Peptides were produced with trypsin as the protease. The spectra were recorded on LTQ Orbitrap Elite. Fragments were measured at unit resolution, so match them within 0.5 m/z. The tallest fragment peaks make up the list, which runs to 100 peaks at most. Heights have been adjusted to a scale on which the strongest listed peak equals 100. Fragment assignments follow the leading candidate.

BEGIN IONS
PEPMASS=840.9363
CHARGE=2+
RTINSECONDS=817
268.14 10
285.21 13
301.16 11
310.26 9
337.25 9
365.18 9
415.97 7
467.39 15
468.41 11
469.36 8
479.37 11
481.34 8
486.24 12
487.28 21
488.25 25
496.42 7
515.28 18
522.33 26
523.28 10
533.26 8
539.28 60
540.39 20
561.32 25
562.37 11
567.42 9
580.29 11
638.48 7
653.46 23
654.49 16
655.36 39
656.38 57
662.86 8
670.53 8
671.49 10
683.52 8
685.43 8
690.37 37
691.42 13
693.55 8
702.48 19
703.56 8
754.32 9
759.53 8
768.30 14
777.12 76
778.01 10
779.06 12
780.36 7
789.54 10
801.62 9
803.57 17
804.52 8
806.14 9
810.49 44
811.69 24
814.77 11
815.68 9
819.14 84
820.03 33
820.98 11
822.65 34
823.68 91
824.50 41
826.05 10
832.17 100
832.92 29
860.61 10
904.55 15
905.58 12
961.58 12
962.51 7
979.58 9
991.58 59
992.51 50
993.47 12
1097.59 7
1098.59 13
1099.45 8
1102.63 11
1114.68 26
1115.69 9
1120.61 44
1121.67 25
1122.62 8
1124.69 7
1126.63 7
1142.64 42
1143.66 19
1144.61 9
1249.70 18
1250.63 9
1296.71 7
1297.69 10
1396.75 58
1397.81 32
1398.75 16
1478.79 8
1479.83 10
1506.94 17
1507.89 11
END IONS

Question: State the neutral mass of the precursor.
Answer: Neutral mass = 2 × (m/z − 1.00728) = 1679.858 Da.

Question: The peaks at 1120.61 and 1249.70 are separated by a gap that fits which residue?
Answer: They sit 129.09 apart, and that matches glutamate (E) (residue mass 129.04).

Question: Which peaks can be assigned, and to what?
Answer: 539.28 is y5, 702.48 is y6, 803.57 is y7, 904.55 is y8, 991.58 is y9, 496.42 is y9^2, 1120.61 is y10, 1249.70 is y11, 1396.75 is y12, 777.12 is y13^2, 285.21 is b2, 561.32 is b4, 690.37 is b5, 979.58 is b8, 1142.64 is b9, 1296.71 is b11, 522.33 is y5-17, 685.43 is y6-17, 268.14 is b2-17, 961.58 is b8-18, 1124.69 is b9-18, 533.26 is a4, 1478.79 is a13, 832.17 is precursor-18^2, 523.28 is y5-17 iso1, 540.39 is y5 iso1, 562.37 is b4 iso1, 691.42 is b5 iso1, 703.56 is y6 iso1, 804.52 is y7 iso1, 1121.67 is y10 iso1, 1143.66 is b9 iso1, 1250.63 is y11 iso1, 1397.81 is y12 iso1

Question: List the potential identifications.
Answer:
1. KRFEESTTYPGPIR (prob. 99%)

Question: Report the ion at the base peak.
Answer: The peak at m/z 832.17 is assigned to precursor-18^2, which represents the whole peptide after loss of water.

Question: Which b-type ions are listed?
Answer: b2, b4, b5, b8, b9 and b11.

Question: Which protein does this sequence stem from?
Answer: Ubiquitin-like domain-containing protein (Tb03.48O8.680, Q582T9), residues 26 to 39.

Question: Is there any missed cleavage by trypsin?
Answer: 2, after K1 and R2.